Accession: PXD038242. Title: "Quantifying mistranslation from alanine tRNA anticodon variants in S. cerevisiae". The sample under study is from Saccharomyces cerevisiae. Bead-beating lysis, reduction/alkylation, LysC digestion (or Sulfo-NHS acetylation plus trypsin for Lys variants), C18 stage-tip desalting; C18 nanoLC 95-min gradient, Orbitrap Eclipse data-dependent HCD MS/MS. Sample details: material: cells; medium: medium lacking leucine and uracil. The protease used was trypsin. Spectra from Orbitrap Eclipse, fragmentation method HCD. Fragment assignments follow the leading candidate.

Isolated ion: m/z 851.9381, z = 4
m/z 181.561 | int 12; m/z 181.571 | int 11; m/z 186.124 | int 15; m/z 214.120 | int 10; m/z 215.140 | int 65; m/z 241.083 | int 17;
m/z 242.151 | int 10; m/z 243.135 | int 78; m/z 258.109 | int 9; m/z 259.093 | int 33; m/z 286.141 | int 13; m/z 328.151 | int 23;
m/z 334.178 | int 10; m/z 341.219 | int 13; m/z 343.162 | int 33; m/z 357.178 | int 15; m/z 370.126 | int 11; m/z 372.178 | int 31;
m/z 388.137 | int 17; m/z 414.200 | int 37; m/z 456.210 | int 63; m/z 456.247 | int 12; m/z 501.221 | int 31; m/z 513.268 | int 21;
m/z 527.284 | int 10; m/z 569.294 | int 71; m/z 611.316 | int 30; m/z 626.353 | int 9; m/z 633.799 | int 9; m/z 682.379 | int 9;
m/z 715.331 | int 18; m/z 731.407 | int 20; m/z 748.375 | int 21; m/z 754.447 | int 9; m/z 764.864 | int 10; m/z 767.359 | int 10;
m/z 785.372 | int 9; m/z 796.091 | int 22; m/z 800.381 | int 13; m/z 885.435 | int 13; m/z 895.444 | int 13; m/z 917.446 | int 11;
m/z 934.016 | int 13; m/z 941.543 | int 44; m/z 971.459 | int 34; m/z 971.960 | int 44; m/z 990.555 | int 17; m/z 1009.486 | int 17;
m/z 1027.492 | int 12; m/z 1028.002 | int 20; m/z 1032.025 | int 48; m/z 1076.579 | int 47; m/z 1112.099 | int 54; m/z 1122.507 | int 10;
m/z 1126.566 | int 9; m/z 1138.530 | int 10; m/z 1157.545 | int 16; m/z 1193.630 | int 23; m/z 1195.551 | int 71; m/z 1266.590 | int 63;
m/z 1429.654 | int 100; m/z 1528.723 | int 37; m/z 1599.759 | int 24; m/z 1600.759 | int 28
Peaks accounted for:
a2 186.124
b2 214.120
b11-NH3²⁺ 569.294
y6 731.407
b7 754.447
y8 941.543
y18²⁺ 1032.025
b22-H2O²⁺ 1138.530
Match: NVLSK[+42.0106]AVSPTDSTPPSTHTEDSK[+42.0106]PISEINLR, very low
Precursor neutral mass: 3403.723 Da